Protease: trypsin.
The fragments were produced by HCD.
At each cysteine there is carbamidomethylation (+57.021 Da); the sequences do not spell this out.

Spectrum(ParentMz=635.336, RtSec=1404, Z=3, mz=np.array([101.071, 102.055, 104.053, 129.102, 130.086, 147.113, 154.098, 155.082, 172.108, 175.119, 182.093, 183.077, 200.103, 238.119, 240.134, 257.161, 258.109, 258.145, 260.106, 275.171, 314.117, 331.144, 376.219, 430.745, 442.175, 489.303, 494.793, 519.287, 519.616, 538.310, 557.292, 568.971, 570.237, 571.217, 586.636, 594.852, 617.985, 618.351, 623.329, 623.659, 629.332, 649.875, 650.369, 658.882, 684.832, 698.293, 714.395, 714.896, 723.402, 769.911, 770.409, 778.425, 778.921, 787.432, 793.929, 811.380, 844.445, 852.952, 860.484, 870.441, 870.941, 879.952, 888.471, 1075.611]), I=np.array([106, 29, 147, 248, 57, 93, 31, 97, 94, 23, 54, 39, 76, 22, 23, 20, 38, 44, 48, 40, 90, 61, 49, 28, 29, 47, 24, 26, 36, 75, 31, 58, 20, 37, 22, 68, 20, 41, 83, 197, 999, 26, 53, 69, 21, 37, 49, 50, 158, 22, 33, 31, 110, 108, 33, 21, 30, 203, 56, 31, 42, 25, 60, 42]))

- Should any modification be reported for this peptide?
  No, nothing to report.

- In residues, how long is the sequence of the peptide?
  The peptide has 16 residues.

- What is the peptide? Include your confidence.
  QAMQEQLSKNKELTQK
Assignment confidence: 99%

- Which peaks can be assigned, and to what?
  parent-H2O(3+)	629.332
y1-H2O	129.102
y14(2+)	852.952
y12(2+)	723.402
imm. M	104.053
y13-NH3(2+)	778.921
y13(2+)	787.432
a1	101.071
a2	172.108
y1	147.113
b3-NH3	314.117
b2	200.103
y9(2+)	538.310
y11(2+)	658.882
y10(2+)	594.852
b3	331.144
y15(2+)	888.471
y14(3+)	568.971
y1-NH3	130.086
y7	860.484
b2-H2O	182.093
y11-NH3(2+)	650.369
y12-H2O(2+) M+1	714.896
y3	376.219
y12-H2O(2+)	714.395
internal MQ	260.106
y4	489.303
y2-NH3	258.145
b15-NH3(2+)	870.941
y9	1075.611
y5	618.351
y2	275.171
b2-NH3	183.077
internal QE	258.109
b6-H2O	698.293
b5-NH3	571.217
y13-H2O(2+)	778.425
b15-H2O(2+)	870.441
y14-NH3(2+)	844.445
b4-NH3	442.175
imm. E	102.055
y7(2+)	430.745
y11-H2O(2+)	649.875
y15-NH3(2+)	879.952
y8(2+)	494.793
b7-H2O	811.380
b5-H2O	570.237
y2-H2O	257.161